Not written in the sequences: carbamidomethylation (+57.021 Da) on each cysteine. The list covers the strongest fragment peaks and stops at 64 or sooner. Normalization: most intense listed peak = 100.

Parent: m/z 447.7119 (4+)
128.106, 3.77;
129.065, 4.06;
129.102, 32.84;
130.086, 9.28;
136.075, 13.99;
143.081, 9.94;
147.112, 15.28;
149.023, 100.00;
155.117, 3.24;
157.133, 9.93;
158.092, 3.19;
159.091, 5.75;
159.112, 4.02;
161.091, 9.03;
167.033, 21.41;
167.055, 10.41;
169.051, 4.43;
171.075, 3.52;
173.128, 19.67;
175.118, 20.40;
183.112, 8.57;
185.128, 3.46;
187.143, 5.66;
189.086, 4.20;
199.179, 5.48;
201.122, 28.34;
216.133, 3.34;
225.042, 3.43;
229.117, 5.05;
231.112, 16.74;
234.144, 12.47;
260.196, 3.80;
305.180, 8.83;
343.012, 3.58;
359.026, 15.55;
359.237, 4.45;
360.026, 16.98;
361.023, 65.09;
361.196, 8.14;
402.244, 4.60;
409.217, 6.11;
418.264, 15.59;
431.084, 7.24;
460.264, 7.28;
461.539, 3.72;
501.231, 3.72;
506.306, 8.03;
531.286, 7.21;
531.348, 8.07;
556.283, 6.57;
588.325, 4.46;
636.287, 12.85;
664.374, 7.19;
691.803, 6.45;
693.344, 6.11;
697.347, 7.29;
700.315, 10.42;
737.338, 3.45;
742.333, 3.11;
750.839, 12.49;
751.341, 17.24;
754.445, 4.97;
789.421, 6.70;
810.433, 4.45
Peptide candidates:
  STVTQCFRDHFFSR, fairly high, 90%
Molecular formula: C78H114N24O23S
Calculated monoisotopic mass: 1786.8209 Da
Bonds covered: 8 of 13
Protein: Asparagine--tRNA ligase, cytoplasmic (NARS1, A0A671V220)
Precursor neutral mass: 1786.818 Da
Assigned peaks: y1-NH3 = 158.092, a2 = 161.091, b2-H2O = 171.075, y1 = 175.118, b2 = 189.086, y3 = 409.217, y4 = 556.283, y9++ = 636.287, y10-NH3++ = 691.803, y5 = 693.344, y10++ = 700.315, y11-NH3++ = 742.333, y11++ = 750.839, y11++ isotope = 751.341

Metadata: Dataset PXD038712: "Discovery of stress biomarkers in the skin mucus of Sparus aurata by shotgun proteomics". The sample analysed here came from Sparus aurata. Recorded for this sample: material: skin mucus; treatment: hypoxia. Digest: trypsin. The mass spectrometer used for acquisition was Q Exactive.